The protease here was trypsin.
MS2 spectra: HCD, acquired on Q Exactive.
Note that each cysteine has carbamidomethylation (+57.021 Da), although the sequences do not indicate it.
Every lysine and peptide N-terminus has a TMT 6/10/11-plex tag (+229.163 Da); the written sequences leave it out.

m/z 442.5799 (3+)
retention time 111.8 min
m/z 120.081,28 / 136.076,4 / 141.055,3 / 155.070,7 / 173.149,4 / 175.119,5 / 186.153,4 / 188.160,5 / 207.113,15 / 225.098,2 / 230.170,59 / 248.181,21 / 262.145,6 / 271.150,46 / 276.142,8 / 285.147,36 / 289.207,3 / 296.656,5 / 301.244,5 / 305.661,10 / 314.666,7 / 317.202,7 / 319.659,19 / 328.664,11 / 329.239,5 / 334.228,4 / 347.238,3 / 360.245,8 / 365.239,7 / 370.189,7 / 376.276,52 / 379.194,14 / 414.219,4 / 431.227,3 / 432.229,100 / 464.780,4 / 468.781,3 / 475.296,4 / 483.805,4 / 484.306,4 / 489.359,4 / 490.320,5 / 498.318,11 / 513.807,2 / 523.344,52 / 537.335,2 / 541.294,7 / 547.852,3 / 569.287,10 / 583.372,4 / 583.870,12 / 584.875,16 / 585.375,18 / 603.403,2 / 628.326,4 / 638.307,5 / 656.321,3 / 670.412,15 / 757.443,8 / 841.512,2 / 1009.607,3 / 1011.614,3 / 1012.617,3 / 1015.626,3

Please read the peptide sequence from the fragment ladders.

The neutral mass of the precursor (m/z 442.5799, 3+) is 1324.718 Da.

y series, reading in from the C-terminus, initial value water plus a proton (19.018):
y1 376.276: +357.258 = K(+229.16)
y2 523.344: +147.068 = F
y3 670.412: +147.068 = F
y4 757.443: +87.031 = S
End of the y ladder to MH+: 568.28 = an open gap

b ladder from the N-terminus, baseline proton = 1.007:
b1 317.202: +316.195 = S with the terminal +229.16
b2 432.229: +115.027 = D
b3 569.287: +137.058 = H
b4 656.321: +87.034 = S
What is left from the last b ion to MH+ less water: 651.39 = an open gap

Peptide matched to the spectrum: SDHSFFK, computed mass 1324.718 Da.

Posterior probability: 99%
Matched peaks: 432.229 -> b2; 230.170 -> tag ion; 523.344 -> y2; 376.276 -> y1; 285.147 -> b3 2+; 120.081 -> Imm-F; 319.659 -> b4-H2O 2+; 670.412 -> y3; 328.664 -> b4 2+; 569.287 -> b3; 276.142 -> b3-H2O 2+; 757.443 -> y4; 317.202 -> b1; 541.294 -> a3; 638.307 -> b4-H2O; 628.326 -> a4; 414.219 -> b2-H2O; 656.321 -> b4; 289.207 -> a1; 225.098 -> internal-HS